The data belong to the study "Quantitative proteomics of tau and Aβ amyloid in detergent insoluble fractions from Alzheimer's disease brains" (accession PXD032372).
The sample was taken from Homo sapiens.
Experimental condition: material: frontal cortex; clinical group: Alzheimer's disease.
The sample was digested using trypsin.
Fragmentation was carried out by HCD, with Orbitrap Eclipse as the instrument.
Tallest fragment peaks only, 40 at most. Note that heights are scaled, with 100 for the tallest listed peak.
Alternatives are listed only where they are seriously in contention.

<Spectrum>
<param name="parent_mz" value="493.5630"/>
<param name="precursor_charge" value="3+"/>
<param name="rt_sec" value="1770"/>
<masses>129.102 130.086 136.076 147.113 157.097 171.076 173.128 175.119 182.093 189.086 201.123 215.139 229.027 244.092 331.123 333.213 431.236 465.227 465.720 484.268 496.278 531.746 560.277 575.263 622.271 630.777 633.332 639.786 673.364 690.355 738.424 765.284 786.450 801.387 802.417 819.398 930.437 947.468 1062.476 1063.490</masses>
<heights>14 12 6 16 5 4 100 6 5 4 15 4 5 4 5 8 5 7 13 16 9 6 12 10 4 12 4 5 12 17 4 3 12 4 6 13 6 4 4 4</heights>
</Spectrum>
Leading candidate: SLESDQEGHYSVK, probability 0.99
Formula: C62H95N17O25
Theoretical neutral mass: 1477.6685 Da
Precursor error: -0.9 ppm
Intensity explained: 73%
Cleavages seen: 10 of 12
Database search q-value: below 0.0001
Protein match: FERM domain-containing protein 4A (FRMD4A, Q9P2Q2)
Protein positions: 852-864
Species: Homo sapiens
Neutral mass: 1477.667 Da
Order not fixed by the main ion series: S1-L2, S11-V12
Fragment assignments: y1-H2O = 129.102, y1-NH3 = 130.086, imm Y = 136.076, y1 = 147.113, a2 = 173.128, b2 = 201.123, DQ internal = 244.092, SDQ internal = 331.123, y3 = 333.213, y8-H2O 2+ = 465.227, y8-NH3 2+ = 465.720, y4 = 496.278, y9 2+ = 531.746, y10 2+ = 575.263, y11-H2O 2+ = 630.777, y5 = 633.332, y11 2+ = 639.786, y6 = 690.355, y7-H2O = 801.387, y7 = 819.398, y8-NH3 = 930.437, y8 = 947.468, y9 = 1062.476
Probable second peptide in the scan: QALLEQQR, charge 2, m/z 493.27; its peaks: y1 = 175.119, y3 = 431.236, y4 = 560.277, y5 = 673.364, y6 = 786.450